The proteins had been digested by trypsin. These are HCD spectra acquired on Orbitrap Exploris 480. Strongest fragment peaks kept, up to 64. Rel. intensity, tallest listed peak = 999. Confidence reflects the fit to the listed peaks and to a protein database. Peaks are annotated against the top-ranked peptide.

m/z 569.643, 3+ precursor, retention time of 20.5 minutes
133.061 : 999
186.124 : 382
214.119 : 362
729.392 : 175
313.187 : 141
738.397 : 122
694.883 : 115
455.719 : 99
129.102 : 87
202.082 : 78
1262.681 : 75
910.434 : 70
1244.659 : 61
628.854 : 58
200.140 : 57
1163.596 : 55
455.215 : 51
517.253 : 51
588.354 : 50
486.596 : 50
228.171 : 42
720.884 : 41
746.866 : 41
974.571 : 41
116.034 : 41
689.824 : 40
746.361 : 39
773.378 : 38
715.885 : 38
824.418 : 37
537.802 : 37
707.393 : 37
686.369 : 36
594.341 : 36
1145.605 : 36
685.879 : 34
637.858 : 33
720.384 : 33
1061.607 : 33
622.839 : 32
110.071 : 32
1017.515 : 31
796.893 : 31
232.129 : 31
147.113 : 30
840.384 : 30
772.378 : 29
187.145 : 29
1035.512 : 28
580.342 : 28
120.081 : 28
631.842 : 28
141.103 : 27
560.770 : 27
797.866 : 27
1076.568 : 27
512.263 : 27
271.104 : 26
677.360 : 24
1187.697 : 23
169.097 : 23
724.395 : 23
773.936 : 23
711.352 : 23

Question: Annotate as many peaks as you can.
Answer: y1 (133.061) | y2 (232.129) | b2 (214.119) | b3 (313.187) | b5 (588.354) | b10^2+ (537.802) | b11^2+ (594.341) | b12^2+ (637.858) | b13^2+ (694.883) | b14^2+ (738.397) | y1-NH3 (116.034) | b12-H2O^2+ (628.854) | b13-H2O^2+ (685.879) | b13-NH3^2+ (686.369) | b14-H2O^2+ (729.392) | a2 (186.124) | internal KA (200.140) | internal SN (202.082) | internal VK (228.171) | imm(F) (120.081)

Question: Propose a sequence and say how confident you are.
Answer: NVVKFKAGTELSNSVN
How sure: 99%
Other candidates: nothing close